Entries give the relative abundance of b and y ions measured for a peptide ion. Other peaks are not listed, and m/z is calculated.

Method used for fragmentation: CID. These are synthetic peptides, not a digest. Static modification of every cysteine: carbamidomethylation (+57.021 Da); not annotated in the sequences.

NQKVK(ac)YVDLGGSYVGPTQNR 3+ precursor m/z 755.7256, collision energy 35
797.417   1.00 <b14(2+)>
672.342   0.95 <y6>
825.928   0.56 <b15(2+)>
771.411   0.46 <y7>
615.321   0.45 <y5>
747.883   0.28 <b13(2+)>
568.278   0.11 <y11(2+)>
666.351   0.11 <b12(2+)>
682.334   0.11 <y13(2+)>
934.474   0.11 <y8>
640.378   0.09 <b5>
902.509   0.08 <b7>
989.007   0.08 <b18(2+)>
803.441   0.06 <b6>
308.164   0.05 <y5(2+)>
511.257   0.05 <y9(2+)>
565.814   0.05 <b9(2+)>
622.835   0.05 <b11(2+)>
624.820   0.05 <y12(2+)>
731.868   0.05 <y14(2+)>
1017.536   0.05 <b8>
1078.528   0.05 <y10>
1135.549   0.05 <y11>
386.209   0.04 <y7(2+)>
874.454   0.04 <b16(2+)>
898.452   0.04 <y16(2+)>
1021.506   0.04 <y9>
1046.029   0.04 <b19(2+)>
1130.620   0.04 <b9>
289.162   0.03 <y2>
417.220   0.03 <y3>
470.272   0.03 <b4>
509.272   0.03 <b8(2+)>
518.268   0.03 <y4>
539.767   0.03 <y10(2+)>
594.325   0.03 <b10(2+)>
813.400   0.03 <y15(2+)>
924.978   0.03 <b17(2+)>
947.987   0.03 <y17(2+)>
1012.034   0.03 <y18(2+)>
1187.642   0.03 <b10>
371.204   0.02 <b3>
451.758   0.02 <b7(2+)>
467.741   0.02 <y8(2+)>
1076.063   0.02 <y19(2+)>
1331.695   0.02 <b12>
1363.660   0.02 <y13>
1494.759   0.02 <b13>
235.640   0.01 <b4(2+)>
243.109   0.01 <b2>
1244.663   0.01 <b11>
1248.633   0.01 <y12>

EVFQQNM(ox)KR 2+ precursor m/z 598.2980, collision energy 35
484.243   1.00 <y7(2+)>
1066.546   0.93 <y8>
820.409   0.83 <y6>
376.187   0.59 <b3>
893.382   0.47 <b7>
967.478   0.42 <y7>
303.214   0.39 <y2>
1021.477   0.24 <b8>
533.777   0.12 <y8(2+)>
175.119   0.08 <y1>
229.118   0.08 <b2>
511.242   0.07 <b8(2+)>
564.292   0.07 <y4>
282.650   0.05 <y4(2+)>
410.708   0.05 <y6(2+)>
450.249   0.03 <y3>
504.245   0.03 <b4>
632.304   0.03 <b5>
692.351   0.03 <y5>

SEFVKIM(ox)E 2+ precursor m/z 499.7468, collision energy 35
782.412   1.00 <y6>
217.082   0.40 <b2>
635.343   0.26 <y5>
536.275   0.23 <y4>
391.709   0.19 <y6(2+)>
463.219   0.19 <b4>
364.150   0.16 <b3>
456.231   0.16 <y7(2+)>
851.433   0.10 <b7>
408.180   0.05 <y3>
426.220   0.05 <b7(2+)>
295.096   0.03 <y2>
704.398   0.03 <b6>
148.060   0.02 <y1>
296.160   0.02 <b5(2+)>
352.703   0.01 <b6(2+)>

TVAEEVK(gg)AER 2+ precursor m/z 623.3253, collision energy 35
523.267   1.00 <y8(2+)>
1045.527   0.43 <y8>
375.199   0.32 <y3>
617.337   0.28 <y4>
845.448   0.26 <y6>
716.405   0.24 <y5>
871.452   0.15 <b7>
974.490   0.15 <y7>
1071.532   0.13 <b9>
304.162   0.11 <y2>
201.123   0.10 <b2>
530.246   0.08 <b5>
572.801   0.07 <y9(2+)>
942.489   0.07 <b8>
272.160   0.06 <b3>
401.203   0.06 <b4>
423.227   0.05 <y6(2+)>
487.749   0.05 <y7(2+)>
358.706   0.02 <y5(2+)>
471.748   0.02 <b8(2+)>
629.314   0.02 <b6>
175.119   0.01 <y1>
536.269   0.01 <b9(2+)>

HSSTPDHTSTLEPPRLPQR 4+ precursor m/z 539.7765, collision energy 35
432.264   1.00 <y7(2+)>
647.367   0.90 <y11(2+)>
526.226   0.66 <b10(2+)>
644.669   0.52 <y17(3+)>
697.891   0.52 <y12(2+)>
673.680   0.34 <y18(3+)>
511.283   0.28 <y13(3+)>
603.851   0.21 <y10(2+)>
381.662   0.17 <b7(2+)>
625.258   0.14 <b6>
225.098   0.07 <b2>
475.702   0.07 <b9(2+)>
581.976   0.07 <y15(3+)>
582.768   0.07 <b11(2+)>
661.329   0.07 <b18(3+)>
400.230   0.03 <y3>
496.785   0.03 <y8(2+)>
513.314   0.03 <y4>
615.659   0.03 <y16(3+)>

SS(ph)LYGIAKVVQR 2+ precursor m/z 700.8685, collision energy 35
573.853   1.00 <y10(2+)>
501.314   0.33 <y4>
629.409   0.30 <y5>
517.311   0.29 <y9(2+)>
870.552   0.23 <y8>
402.246   0.22 <y3>
435.780   0.12 <y8(2+)>
657.352   0.11 <y11(2+)>
1033.615   0.10 <y9>
303.178   0.07 <y2>
999.491   0.07 <b9>
613.813   0.05 <b11(2+)>
813.531   0.05 <y7>
1226.618   0.05 <b11>
1098.559   0.03 <b10>
368.122   0.02 <b3>
900.423   0.02 <b8>
531.185   0.01 <b4>

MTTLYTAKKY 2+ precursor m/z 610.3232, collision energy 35
773.419   1.00 <y6>
494.279   0.76 <y8(2+)>
987.551   0.48 <y8>
544.803   0.41 <y9(2+)>
310.176   0.35 <y2>
886.503   0.32 <y7>
519.786   0.22 <b9(2+)>
509.308   0.19 <y4>
438.271   0.18 <y3>
233.095   0.15 <b2>
1038.565   0.14 <b9>
1088.599   0.14 <y9>
447.227   0.11 <b4>
782.375   0.11 <b7>
910.470   0.11 <b8>
334.143   0.08 <b3>
443.755   0.08 <y7(2+)>
387.213   0.06 <y6(2+)>
182.081   0.04 <y1>
711.338   0.04 <b6>

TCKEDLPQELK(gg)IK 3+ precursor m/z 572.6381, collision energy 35
485.290   1.00 <y7(2+)>
744.461   0.63 <y5>
747.334   0.55 <b6>
728.859   0.35 <b11(2+)>
615.419   0.32 <y4>
551.248   0.30 <b9(2+)>
502.335   0.29 <y3>
727.914   0.28 <y11(2+)>
486.726   0.26 <b8(2+)>
541.832   0.25 <y8(2+)>
785.401   0.20 <b12(2+)>
634.250   0.13 <b5>
872.520   0.12 <y6>
260.197   0.07 <y2>
422.697   0.07 <b7(2+)>
607.790   0.07 <b10(2+)>
807.930   0.07 <y12(2+)>
969.573   0.06 <y7>
374.171   0.05 <b6(2+)>
519.223   0.05 <b4>
262.086   0.04 <b2>
390.181   0.04 <b3>
599.346   0.04 <y9(2+)>
972.445   0.04 <b8>
317.629   0.02 <b5(2+)>
372.734   0.02 <y5(2+)>
663.867   0.02 <y10(2+)>
844.387   0.02 <b7>
1101.488   0.01 <b9>

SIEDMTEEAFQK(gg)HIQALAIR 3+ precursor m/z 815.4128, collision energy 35
1058.036   1.00 <y17(2+)>
935.366   0.82 <b8>
1122.557   0.66 <y18(2+)>
755.436   0.53 <y12(2+)>
719.917   0.47 <y11(2+)>
884.479   0.41 <y14(2+)>
671.420   0.29 <y6>
784.504   0.25 <y7>
1000.523   0.24 <y16(2+)>
921.563   0.16 <y8>
582.354   0.14 <y9(2+)>
806.324   0.14 <b7>
472.324   0.13 <y4>
1043.499   0.13 <b17(2+)>
646.383   0.12 <y10(2+)>
543.361   0.11 <y5>
576.233   0.09 <b5>
445.193   0.08 <b4>
887.409   0.08 <b14(2+)>
1135.560   0.08 <b19(2+)>
461.285   0.07 <y8(2+)>
677.281   0.06 <b6>
762.338   0.06 <b12(2+)>
819.957   0.06 <y13(2+)>
1006.403   0.06 <b9>
330.166   0.05 <b3>
359.240   0.05 <y3>
830.867   0.05 <b13(2+)>
951.439   0.05 <b15(2+)>
986.957   0.05 <b16(2+)>
1079.018   0.05 <b18(2+)>
1153.472   0.03 <b10>
1163.701   0.03 <y9>
1291.759   0.02 <y10>
288.203   0.01 <y2>
1281.530   0.01 <b11>
1523.668   0.01 <b12>

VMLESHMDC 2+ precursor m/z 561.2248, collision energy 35
891.333   1.00 <y7>
511.691   0.72 <y8(2+)>
231.116   0.44 <b2>
943.401   0.40 <b8>
778.249   0.37 <y6>
649.207   0.34 <y5>
179.048   0.29 <y1>
472.204   0.29 <b8(2+)>
828.374   0.27 <b7>
446.170   0.22 <y7(2+)>
473.243   0.17 <b4>
294.075   0.14 <y2>
344.200   0.10 <b3>
1022.374   0.10 <y8>
325.107   0.03 <y5(2+)>
697.334   0.03 <b6>

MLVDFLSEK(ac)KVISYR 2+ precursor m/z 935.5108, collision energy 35
1151.642   1.00 <y9>
1264.726   0.44 <y10>
813.448   0.37 <y13(2+)>
706.401   0.35 <y11(2+)>
425.214   0.32 <y3>
538.298   0.32 <y4>
765.462   0.31 <y6>
1445.807   0.30 <b12>
637.367   0.29 <y5>
763.914   0.27 <y12(2+)>
1064.610   0.27 <y8>
1332.723   0.24 <b11>
1526.821   0.15 <y12>
869.991   0.13 <y14(2+)>
1411.794   0.13 <y11>
1105.560   0.10 <b9>
459.227   0.07 <b4>
576.325   0.07 <y9(2+)>
606.296   0.07 <b5>
719.380   0.07 <b6>
806.412   0.06 <b7>
1233.655   0.06 <b10>
632.867   0.05 <y10(2+)>
1532.839   0.05 <b13>
1625.890   0.05 <y13>
338.182   0.03 <y2>
666.865   0.03 <b11(2+)>
1695.903   0.03 <b14>
344.200   0.02 <b3>
532.809   0.02 <y8(2+)>
617.331   0.02 <b10(2+)>
766.923   0.02 <b13(2+)>
848.455   0.02 <b14(2+)>

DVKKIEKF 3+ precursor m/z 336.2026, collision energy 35
396.753   1.00 <y6(2+)>
421.261   0.32 <b7(2+)>
268.658   0.14 <y4(2+)>
292.692   0.14 <b5(2+)>
215.103   0.11 <b2>
423.224   0.11 <y3>
446.287   0.11 <y7(2+)>
166.086   0.07 <y1>
471.293   0.04 <b4>

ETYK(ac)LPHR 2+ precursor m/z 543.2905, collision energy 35
409.231   1.00 <y3>
522.315   0.31 <y4>
428.245   0.20 <y6(2+)>
692.420   0.15 <y5>
677.350   0.11 <b5>
855.484   0.10 <y6>
478.769   0.09 <y7(2+)>
911.462   0.08 <b7>
564.266   0.07 <b4>
175.119   0.06 <y1>
956.531   0.06 <y7>
312.178   0.04 <y2>
346.714   0.03 <y5(2+)>
456.235   0.03 <b7(2+)>
394.161   0.02 <b3>
774.403   0.02 <b6>
231.098   0.01 <b2>